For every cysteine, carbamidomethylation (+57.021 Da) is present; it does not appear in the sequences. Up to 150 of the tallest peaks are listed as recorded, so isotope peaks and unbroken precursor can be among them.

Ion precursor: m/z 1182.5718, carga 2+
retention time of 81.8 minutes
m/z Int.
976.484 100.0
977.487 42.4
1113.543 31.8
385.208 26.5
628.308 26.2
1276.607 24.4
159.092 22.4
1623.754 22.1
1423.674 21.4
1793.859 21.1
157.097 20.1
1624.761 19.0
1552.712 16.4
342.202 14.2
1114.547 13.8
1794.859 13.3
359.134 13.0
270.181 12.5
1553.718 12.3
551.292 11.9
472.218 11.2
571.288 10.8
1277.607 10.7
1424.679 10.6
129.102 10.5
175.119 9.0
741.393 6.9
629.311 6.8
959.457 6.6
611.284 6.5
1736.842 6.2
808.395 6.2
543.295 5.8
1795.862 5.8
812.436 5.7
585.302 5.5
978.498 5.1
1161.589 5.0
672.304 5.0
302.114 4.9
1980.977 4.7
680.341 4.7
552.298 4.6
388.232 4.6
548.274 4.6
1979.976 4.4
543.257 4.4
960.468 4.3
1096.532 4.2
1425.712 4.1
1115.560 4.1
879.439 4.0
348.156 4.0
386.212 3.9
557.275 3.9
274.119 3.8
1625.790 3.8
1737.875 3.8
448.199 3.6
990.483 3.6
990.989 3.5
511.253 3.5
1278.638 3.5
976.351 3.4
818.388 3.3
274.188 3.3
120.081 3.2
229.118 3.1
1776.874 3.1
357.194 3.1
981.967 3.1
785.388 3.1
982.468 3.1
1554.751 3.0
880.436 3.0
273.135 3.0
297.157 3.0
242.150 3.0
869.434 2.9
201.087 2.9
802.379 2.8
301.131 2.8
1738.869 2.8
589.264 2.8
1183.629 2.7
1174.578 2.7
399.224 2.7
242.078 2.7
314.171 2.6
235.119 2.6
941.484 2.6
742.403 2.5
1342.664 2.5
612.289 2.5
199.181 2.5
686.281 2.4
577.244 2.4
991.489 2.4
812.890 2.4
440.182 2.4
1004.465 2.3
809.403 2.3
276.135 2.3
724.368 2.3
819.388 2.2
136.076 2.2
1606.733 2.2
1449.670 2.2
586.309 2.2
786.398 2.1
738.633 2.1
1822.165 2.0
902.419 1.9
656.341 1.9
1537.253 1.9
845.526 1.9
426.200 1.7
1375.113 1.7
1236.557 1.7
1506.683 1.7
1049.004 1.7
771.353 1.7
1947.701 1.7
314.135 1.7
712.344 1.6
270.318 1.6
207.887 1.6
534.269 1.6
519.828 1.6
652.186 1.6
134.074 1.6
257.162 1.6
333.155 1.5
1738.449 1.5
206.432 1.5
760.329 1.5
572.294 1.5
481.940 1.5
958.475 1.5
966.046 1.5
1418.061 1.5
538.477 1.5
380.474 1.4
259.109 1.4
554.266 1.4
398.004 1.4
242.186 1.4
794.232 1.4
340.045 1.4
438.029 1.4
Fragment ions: 175.119 y1 +R, 274.188 y2 +V, 388.232 y3 +N, 551.292 y4 +Y, 680.341 y5 +E, 808.395 y6 +Q, 879.439 y7 +A, 976.484 y8 +P, 1113.543 y9 +H, 557.275 y9++, 1276.607 y10 +Y, 1423.674 y11 +F, 712.344 y11++, 1552.712 y12 +E, 1623.754 y13 +A, 1736.842 y14 +L, 1793.859 y15 +G, 157.097 b1 +[Carbamyl]-L, 270.181 b2 +I, 385.208 b3 +D, 571.288 b4 +W, 628.308 b5 +G, 741.393 b6 +L, 812.436 b7 +A, 257.162 y2-NH3, 534.269 y4-NH3, 958.475 y8-H2O, 959.457 y8-NH3, 548.274 y9-H2O++, 1606.733 y13-NH3, 981.967 y16-NH3++, 129.102 a1, 242.186 a2, 543.295 a4, 201.087 internal AE, 229.118 internal ID, 235.119 internal HP, 242.150 internal GLA, 273.135 internal YH-CO, 274.119 internal DW-CO, 297.157 internal PAQ, 301.131 internal YH, 302.114 internal DW, 314.171 internal LAE, 348.156 internal AEF, 357.194 internal WGL, 359.134 internal DWG, 426.200 internal PAQE, 440.182 internal EFY, 448.199 internal FYH, 472.218 internal IDWG, 577.244 internal EFYH, 589.264 internal PAQEY, 120.081 imm. F, 136.076 imm. Y, 159.092 imm. W, 386.212 b3 isotope, 552.298 y4 isotope, 572.294 b4 isotope, 629.311 b5 isotope, 809.403 y6 isotope, 880.436 y7 isotope, 960.468 y8-NH3 isotope, 977.487 y8 isotope, 978.498 y8 2nd isotope, 982.468 y16-NH3++ isotope, 1114.547 y9 isotope, 1277.607 y10 isotope, 1424.679 y11 isotope, 1553.718 y12 isotope, 1624.761 y13 isotope, 1794.859 y15 isotope, 1795.862 y15 2nd isotope
Assignment: [Carbamyl]-LIDWGLAEFYHPAQEYNVR
Certainty: 99%
PTMs: carbamylation on the N-terminus
Monoisotopic mass: 2363.1335 Da
Explained intensity: 77%
Bond coverage: 18 of 18
Protein match: Casein kinase II subunit alpha' (CSNK2A2, P19784)
Protein positions: 174-192
Species: Homo sapiens
Precursor neutral mass: 2363.129 Da

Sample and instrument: Sampled organism(s): Homo sapiens. Recorded for this sample: clinical group: histologically normal; time: adult; material: monocytes; extract: basic reversed-phase peptide fractionation; method: basic reversed-phase fractionation, LTQ Orbitrap Elite; fraction: 02. Peptides were generated by digestion with trypsin. The technique used to fragment the peptides was HCD.